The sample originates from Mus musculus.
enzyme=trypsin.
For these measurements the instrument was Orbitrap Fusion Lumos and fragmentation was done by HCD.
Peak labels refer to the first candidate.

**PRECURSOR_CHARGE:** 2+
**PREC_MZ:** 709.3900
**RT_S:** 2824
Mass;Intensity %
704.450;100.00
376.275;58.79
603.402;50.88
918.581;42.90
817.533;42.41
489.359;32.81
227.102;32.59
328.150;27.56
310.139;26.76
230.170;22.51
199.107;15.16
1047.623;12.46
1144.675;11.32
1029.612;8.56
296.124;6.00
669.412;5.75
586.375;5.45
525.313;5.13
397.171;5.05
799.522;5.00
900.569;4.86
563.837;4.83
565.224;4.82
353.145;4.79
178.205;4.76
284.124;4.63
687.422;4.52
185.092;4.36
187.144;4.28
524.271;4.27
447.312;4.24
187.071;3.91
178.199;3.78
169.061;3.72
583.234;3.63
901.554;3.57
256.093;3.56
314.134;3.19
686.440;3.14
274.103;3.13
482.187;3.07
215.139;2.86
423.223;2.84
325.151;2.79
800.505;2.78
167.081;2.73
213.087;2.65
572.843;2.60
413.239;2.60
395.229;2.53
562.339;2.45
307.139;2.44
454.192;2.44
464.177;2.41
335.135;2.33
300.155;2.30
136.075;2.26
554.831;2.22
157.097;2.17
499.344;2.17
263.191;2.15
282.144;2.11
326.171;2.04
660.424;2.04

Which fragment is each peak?
157.097 internal SP-CO, 167.081 internal SP-H2O, 169.061 b2-H2O, 185.092 internal SP, 187.071 b2, 187.144 internal TL-CO, 199.107 internal PE-CO, 215.139 internal TL, 227.102 internal PE, 230.170 cleaved tag, 256.093 b3-H2O, 274.103 b3, 296.124 internal SPE-H2O, 310.139 internal PET-H2O, 314.134 internal SPE, 328.150 internal PET, 353.145 b4-H2O, 376.275 y1, 482.187 b5-H2O, 489.359 y2, 563.837 y8-H2O 2+, 572.843 y8 2+, 583.234 b6-H2O, 586.375 y3-NH3, 603.402 y3, 686.440 y4-H2O, 687.422 y4-NH3, 704.450 y4, 799.522 y5-H2O, 800.505 y5-NH3, 817.533 y5, 900.569 y6-H2O, 901.554 y6-NH3, 918.581 y6, 1029.612 y7-H2O, 1047.623 y7, 1144.675 y8

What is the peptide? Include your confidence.
EGSPETLTNLK[TMT6plex]
ID confidence: 99%
Alternative assignments: none

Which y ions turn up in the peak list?
y1, y2, y3, y4, y5, y6, y7 and y8.

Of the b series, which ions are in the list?
b2 and b3.